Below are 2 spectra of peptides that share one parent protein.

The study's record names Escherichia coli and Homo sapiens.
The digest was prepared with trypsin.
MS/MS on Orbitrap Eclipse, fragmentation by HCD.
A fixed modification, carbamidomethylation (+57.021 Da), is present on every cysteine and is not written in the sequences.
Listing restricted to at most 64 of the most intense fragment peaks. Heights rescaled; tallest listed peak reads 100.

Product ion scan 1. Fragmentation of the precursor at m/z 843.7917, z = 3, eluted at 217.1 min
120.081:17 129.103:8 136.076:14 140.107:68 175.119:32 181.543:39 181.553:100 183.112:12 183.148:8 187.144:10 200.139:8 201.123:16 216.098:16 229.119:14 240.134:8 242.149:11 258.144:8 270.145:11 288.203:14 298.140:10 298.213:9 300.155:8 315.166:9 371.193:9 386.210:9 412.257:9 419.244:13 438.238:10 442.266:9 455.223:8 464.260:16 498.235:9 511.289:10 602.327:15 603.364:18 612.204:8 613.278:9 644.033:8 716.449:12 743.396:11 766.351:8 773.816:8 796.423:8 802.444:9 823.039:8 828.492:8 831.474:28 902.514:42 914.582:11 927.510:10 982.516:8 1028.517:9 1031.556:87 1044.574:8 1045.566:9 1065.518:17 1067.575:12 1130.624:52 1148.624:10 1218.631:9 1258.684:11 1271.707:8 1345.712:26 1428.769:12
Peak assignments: 175.119 = y1 +R, 288.203 = y2 +L, 419.244 = y3 +M, 603.364 = y4 +K(prop), 716.449 = y5 +L, 831.474 = y6 +D, 902.514 = y7 +A, 1031.556 = y8 +E, 1130.624 = y9 +V, 1258.684 = y10 +Q, 1345.712 = y11 +S, 201.123 = b2 +LS, 743.396 = b7, 927.510 = b8 +K(prop), 464.260 = b8²⁺, 183.112 = b2-H2O, 270.145 = b3-H2O, 613.278 = b6-NH3, 1067.575 = b10-H2O, 216.098 = internal SQ, 229.119 = internal LD, 240.134 = internal ASV-H2O, 258.144 = internal ASV, 298.213 = internal LK(prop), 300.155 = internal VEA, 315.166 = internal VSQ, 412.257 = internal NLK(prop), 442.266 = internal K(prop)ASV
Call: LSSLDNLK(prop)ASVSQVEADLK(prop)MLR
Confidence: 90%

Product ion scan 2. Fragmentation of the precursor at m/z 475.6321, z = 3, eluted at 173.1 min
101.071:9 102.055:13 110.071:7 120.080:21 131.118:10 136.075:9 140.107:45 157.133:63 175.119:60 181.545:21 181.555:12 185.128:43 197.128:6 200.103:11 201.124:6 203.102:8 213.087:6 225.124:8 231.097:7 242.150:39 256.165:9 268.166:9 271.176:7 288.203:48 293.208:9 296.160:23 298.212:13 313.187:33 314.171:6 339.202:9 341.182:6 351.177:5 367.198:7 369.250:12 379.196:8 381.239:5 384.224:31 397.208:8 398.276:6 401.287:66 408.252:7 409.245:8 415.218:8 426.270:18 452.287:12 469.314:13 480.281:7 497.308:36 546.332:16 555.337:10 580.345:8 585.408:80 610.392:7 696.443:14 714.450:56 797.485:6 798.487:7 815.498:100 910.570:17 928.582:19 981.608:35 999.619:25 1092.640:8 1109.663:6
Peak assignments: 175.119 = y1 +R, 288.203 = y2 +L, 401.287 = y3 +L, 585.408 = y4 +K(prop), 293.208 = y4²⁺, 714.450 = y5 +E, 815.498 = y6 +T, 408.252 = y6²⁺, 928.582 = y7 +L, 999.619 = y8 +A, 185.128 = b2 +LA, 298.212 = b3 +L, 426.270 = b4 +Q, 497.308 = b5 +A, 610.392 = b6 +L, 271.176 = y2-NH3, 696.443 = y5-H2O, 797.485 = y6-H2O, 910.570 = y7-H2O, 981.608 = y8-H2O, 1109.663 = y9-H2O, 555.337 = y9-H2O²⁺, 409.245 = b4-NH3, 480.281 = b5-NH3, 157.133 = a2, 398.276 = a4, 469.314 = a5, 200.103 = internal QA, 203.102 = internal TE-CO, 213.087 = internal TE-H2O, 231.097 = internal TE, 242.150 = internal LQ, 296.160 = internal EK(prop)-H2O, 313.187 = internal ALQ, 314.171 = internal EK(prop), 384.224 = internal ALQA, 397.208 = internal TEK(prop)-H2O, 415.218 = internal TEK(prop), 101.071 = imm(Q), 102.055 = imm(E)
Call: LALQALTEK(prop)LLR
Confidence: 90%

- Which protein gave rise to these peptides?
  Cytoskeleton-associated protein 4 (CKAP4, Q07065, Homo sapiens).

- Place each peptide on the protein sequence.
  LALQALTEKLLR (347-358), LSSLDNLKASVSQVEADLKMLR (533-554).

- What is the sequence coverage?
  Residues covered: 34; residues in the protein: 602; coverage: 6%.